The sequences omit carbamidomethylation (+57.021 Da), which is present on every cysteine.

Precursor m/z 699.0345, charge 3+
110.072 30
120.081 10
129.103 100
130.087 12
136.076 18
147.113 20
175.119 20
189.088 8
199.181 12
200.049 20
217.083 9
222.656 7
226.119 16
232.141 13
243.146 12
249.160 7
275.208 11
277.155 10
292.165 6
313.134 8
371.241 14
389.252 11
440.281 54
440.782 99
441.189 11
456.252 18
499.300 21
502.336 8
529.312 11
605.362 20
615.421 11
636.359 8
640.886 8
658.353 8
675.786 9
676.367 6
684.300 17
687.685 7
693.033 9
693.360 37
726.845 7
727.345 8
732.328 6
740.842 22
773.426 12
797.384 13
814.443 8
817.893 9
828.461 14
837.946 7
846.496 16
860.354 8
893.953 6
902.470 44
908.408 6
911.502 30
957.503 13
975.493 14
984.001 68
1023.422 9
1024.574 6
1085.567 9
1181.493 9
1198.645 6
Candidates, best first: {"KYEEMREEASNILLNKK": "almost certain"}
Modified residues: none | Intensity explained: 44% | Species: Homo sapiens
Fragment assignments: y1 = 147.113, y2 = 275.208, y3 = 389.252, y4 = 502.336, y5 = 615.421, y13(2+) = 773.426, y14(2+) = 837.946, y15(2+) = 902.470, y16(2+) = 984.001, b2 = 292.165, b11(2+) = 684.300, b12(2+) = 740.842, b13(2+) = 797.384, y1-18 = 129.103, y1-17 = 130.087, y3-18 = 371.241, y15-17(2+) = 893.953, y16-17(2+) = 975.493, b11-17(2+) = 675.786, b12-17(2+) = 732.328, precursor-18(3+) = 693.033, precursor-17(3+) = 693.360, Y immonium = 136.076

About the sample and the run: This one is from Homo sapiens. The sample: material: kidney tissue; method: LC-MS/MS, Q Exactive HF. Proteins were subjected to digestion with trypsin. Peptide fragmentation: HCD.